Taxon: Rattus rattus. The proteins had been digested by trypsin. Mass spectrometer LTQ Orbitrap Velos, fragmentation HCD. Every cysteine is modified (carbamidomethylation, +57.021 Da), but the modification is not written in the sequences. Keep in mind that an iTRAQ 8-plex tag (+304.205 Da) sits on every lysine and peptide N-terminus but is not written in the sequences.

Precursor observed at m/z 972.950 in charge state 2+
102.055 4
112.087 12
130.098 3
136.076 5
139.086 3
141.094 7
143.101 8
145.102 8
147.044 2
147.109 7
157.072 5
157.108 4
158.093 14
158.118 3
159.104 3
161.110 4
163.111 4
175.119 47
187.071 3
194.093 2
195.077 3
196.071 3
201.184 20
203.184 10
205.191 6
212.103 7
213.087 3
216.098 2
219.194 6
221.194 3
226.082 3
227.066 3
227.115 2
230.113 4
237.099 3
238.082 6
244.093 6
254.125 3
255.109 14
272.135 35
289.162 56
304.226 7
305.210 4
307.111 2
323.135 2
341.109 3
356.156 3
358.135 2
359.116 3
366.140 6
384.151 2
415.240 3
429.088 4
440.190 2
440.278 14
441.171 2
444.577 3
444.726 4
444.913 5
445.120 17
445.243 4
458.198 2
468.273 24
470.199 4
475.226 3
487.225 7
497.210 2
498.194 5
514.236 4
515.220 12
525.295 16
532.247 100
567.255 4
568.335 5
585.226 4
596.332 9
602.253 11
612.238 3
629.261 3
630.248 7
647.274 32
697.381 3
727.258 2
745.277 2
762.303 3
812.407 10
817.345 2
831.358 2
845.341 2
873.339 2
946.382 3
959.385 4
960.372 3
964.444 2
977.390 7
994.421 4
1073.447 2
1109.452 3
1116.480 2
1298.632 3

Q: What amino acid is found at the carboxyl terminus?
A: Arginine (R).

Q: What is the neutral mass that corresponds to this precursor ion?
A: 1943.885 Da, found by subtracting 1.00728 from the m/z and multiplying the difference by 2.

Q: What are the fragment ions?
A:
m/z 175.12: y1 +R
m/z 289.16: y2 +N
m/z 475.23: y4 +GE
m/z 532.25: y5 +G
m/z 647.27: y6 +D
m/z 762.30: y7 +D
m/z 977.39: y9 +SQ
m/z 567.26: y10^2 +R
m/z 468.27: b1 +Y
m/z 525.30: b2 +G
m/z 596.33: b3 +A
m/z 697.38: b4 +T
m/z 812.41: b5 +D
m/z 1298.63: b9
m/z 157.11: y1-H2O
m/z 158.09: y1-NH3
m/z 272.14: y2-NH3
m/z 458.20: y4-NH3
m/z 514.24: y5-H2O
m/z 515.22: y5-NH3
m/z 629.26: y6-H2O
m/z 630.25: y6-NH3
m/z 745.28: y7-NH3
m/z 873.34: y8-NH3
m/z 959.39: y9-H2O
m/z 960.37: y9-NH3
m/z 440.28: a1
m/z 568.34: a3
m/z 964.44: precursor-NH3^2
m/z 187.07: GE internal
m/z 212.10: GAT-H2O internal
m/z 216.10: SQ internal
m/z 230.11: GAT internal
m/z 244.09: QD internal
m/z 358.14: GGEN internal
m/z 359.12: QDD internal
m/z 487.23: DRSQ internal
m/z 102.06: imm(E)
m/z 112.09: imm(R-NH3)
m/z 136.08: imm(Y)
m/z 305.21: tag ion

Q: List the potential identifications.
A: YGATDRSQDDGGENR 0.99

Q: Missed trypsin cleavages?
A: 1 missed: after R6.

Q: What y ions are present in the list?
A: y1, y2, y4, y5, y6, y7, y9 and y10.

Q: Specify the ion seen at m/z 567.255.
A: The m/z 567.255 peak is y10^2, meaning the last 10 residues (RSQDDGGENR), charge 2+.